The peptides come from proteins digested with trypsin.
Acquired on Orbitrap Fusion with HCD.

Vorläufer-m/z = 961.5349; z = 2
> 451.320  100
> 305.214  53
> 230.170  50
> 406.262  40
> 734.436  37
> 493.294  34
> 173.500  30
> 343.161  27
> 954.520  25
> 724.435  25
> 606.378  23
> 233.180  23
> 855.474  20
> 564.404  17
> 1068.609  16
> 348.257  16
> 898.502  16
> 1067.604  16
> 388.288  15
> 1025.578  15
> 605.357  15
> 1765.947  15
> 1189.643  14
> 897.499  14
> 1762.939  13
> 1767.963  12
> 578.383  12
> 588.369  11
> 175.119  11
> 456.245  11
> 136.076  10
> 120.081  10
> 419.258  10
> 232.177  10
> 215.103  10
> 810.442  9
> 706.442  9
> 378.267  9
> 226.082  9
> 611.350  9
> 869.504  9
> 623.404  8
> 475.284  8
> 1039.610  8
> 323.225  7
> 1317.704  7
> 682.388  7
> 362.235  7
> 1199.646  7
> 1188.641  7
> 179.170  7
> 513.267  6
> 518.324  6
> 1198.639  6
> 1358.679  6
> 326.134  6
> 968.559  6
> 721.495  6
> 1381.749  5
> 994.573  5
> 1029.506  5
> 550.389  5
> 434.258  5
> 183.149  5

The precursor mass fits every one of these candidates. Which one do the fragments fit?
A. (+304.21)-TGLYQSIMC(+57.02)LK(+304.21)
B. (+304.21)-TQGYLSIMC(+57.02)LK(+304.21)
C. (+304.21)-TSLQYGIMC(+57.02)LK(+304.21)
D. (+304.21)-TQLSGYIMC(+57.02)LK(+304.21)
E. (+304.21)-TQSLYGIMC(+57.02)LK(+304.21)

C: (+304.21)-TSLQYGIMC(+57.02)LK(+304.21). How many b and y ions does each candidate match? 10 for A, 10 for B, 16 for C, 12 for D and 14 for E.

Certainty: almost certain, 99%
Identified fragments:
| m/z | ion |
|---|---|
| 136.08 | Y immonium |
| 305.21 | tag ion |
| 378.27 | a1 |
| 406.26 | b1 |
| 451.32 | y1 |
| 475.28 | b2-H2O |
| 493.29 | b2 |
| 564.40 | y2 |
| 578.38 | a3 |
| 588.37 | b3-H2O |
| 606.38 | b3 |
| 706.44 | a4 |
| 724.44 | y3 |
| 734.44 | b4 |
| 855.47 | y4 |
| 869.50 | a5 |
| 897.50 | b5 |
| 898.50 | b5 isotope |
| 954.52 | b6 |
| 968.56 | y5 |
| 1025.58 | y6 |
| 1039.61 | a7 |
| 1067.60 | b7 |
| 1068.61 | b7 isotope |
| 1188.64 | y7 |
| 1198.64 | b8 |
| 1199.65 | b8 isotope |
| 1358.68 | b9 |